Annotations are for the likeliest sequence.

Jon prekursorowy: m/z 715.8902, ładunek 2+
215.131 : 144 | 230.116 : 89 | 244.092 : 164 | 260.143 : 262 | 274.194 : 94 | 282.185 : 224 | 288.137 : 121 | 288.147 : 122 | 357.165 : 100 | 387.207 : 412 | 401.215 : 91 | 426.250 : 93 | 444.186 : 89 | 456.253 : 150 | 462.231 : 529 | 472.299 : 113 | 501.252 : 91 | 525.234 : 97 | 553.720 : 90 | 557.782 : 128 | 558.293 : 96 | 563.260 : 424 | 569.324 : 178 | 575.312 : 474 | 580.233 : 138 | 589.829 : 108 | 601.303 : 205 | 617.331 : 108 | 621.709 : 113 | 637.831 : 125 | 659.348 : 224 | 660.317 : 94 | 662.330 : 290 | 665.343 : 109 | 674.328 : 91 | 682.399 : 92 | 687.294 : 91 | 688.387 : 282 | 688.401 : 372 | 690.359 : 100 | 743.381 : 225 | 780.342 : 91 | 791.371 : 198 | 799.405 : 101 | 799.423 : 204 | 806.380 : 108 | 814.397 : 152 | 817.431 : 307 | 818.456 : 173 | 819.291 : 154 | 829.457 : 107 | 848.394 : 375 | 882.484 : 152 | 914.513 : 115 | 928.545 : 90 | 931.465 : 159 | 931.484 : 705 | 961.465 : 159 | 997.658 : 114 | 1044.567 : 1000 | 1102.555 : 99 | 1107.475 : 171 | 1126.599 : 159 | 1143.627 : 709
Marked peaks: 462.231: y4 | 575.312: y5 +L | 688.401: y6 +I | 817.431: y7 +E | 931.484: y8 +N | 1044.567: y9 +L | 1143.627: y10 +V | 659.348: y11(2+) +C(pam) | 288.137: b2 +LC(pam) | 387.207: b3 +V | 743.381: b6 +LNE | 558.293: y5-17 | 799.423: y7-18 | 1126.599: y10-17 | 260.143: a2 | 244.092: int. NE | 501.252: int. C(pam)VLN
Candidate peptides:
* LC(pam)VLNEILGTER [99%]
Elemental formula: C61H107N17O20S | Intensity explained: 48% | Cleavages seen: 8 of 11 | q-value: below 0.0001 | Protein match: Phosphatidylinositol 3,4,5-trisphosphate-dependent Rac exchanger 1 protein (PREX1, Q8TCU6) | Protein's organism: Homo sapiens | Residues whose order the peaks leave open: G9-R12

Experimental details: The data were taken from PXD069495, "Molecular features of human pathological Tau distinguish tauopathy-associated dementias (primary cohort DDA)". The sample was sourced from Homo sapiens. Conditions of this sample: material: cerebral cortex; clinical group: Alzheimer disease; extract: sarkosyl-insoluble fraction. The protein sample was treated with trypsin for digestion. The mass spectrometer was timsTOF Pro.